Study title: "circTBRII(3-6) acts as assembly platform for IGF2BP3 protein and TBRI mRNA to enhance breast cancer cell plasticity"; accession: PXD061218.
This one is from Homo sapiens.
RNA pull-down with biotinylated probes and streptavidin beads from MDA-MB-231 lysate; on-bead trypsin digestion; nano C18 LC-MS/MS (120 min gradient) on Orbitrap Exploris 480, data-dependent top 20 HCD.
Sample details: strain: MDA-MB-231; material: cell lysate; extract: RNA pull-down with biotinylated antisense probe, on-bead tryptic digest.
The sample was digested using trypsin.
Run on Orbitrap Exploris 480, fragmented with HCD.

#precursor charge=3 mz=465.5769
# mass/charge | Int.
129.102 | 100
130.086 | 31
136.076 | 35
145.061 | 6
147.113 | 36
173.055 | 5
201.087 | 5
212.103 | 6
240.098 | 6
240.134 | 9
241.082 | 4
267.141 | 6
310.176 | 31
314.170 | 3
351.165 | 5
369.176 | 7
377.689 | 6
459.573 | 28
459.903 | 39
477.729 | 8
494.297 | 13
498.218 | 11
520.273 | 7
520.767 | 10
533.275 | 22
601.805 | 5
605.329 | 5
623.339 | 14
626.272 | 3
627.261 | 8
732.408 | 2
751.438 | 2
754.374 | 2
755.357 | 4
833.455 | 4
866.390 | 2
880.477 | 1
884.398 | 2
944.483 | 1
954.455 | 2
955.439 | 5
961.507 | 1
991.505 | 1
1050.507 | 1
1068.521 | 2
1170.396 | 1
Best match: QEKEEKEAIYK (near certain, 99%)
Modified residues: none
Calculated mass: 1393.7089 Da
Share of listed intensity explained: 82%
Bond coverage: 6 of 10
Protein's organism: Homo sapiens
Stretches of unproven order: Q1-E4, A8-I9
Peak identities: y1-H2O at 129.10; prec-NH3(3+) at 459.90; y1 at 147.11; immonium Y at 136.08; y1-NH3 at 130.09; y2 at 310.18; prec-H2O(3+) at 459.57; y5 at 623.34; y4 at 494.30; b4-NH3 at 498.22; b8-H2O(2+) at 477.73; b5-NH3 at 627.26; b3-NH3 at 369.18; b2-H2O at 240.10; b6-H2O(2+) at 377.69; y5-H2O at 605.33; b8-NH3 at 955.44; internal-EA at 201.09; b2-NH3 at 241.08; b6-NH3 at 755.36; internal-EAI at 314.17; b5-H2O at 626.27; y6 at 751.44; b9-NH3 at 1068.52; b7-NH3 at 884.40; b6-H2O at 754.37; b8-H2O at 954.46; y8-H2O at 991.51; y7 at 880.48